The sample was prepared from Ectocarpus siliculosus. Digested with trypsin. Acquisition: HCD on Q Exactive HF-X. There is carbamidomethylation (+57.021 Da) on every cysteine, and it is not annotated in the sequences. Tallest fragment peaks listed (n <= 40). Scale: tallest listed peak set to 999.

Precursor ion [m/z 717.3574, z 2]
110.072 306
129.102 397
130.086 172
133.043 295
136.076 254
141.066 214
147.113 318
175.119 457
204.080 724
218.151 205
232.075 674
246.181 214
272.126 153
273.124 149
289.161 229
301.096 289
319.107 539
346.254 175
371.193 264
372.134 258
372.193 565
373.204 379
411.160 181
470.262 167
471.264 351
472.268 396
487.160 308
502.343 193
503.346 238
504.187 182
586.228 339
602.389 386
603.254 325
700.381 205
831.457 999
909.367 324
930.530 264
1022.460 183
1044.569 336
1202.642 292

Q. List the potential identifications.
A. CASANVIPSSTGAAK - secure

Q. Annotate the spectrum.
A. 129.102: y(1)-H2O; 130.086: y(1)-NH3; 133.043: a(1); 147.113: y(1); 204.080: a(2); 218.151: y(2); 232.075: b(2); 272.126: int(PSS); 301.096: b(3)-H2O; 319.107: b(3); 372.134: b(4)-H2O; 487.160: b(5)-NH3; 504.187: b(5); 586.228: b(6)-NH3; 603.254: b(6); 831.457: y(9); 930.530: y(10); 1044.569: y(11); 1202.642: y(13)

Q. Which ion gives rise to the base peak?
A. That's y(9) at m/z 831.457, in other words the last 9 residues (IPSSTGAAK), charge 1+.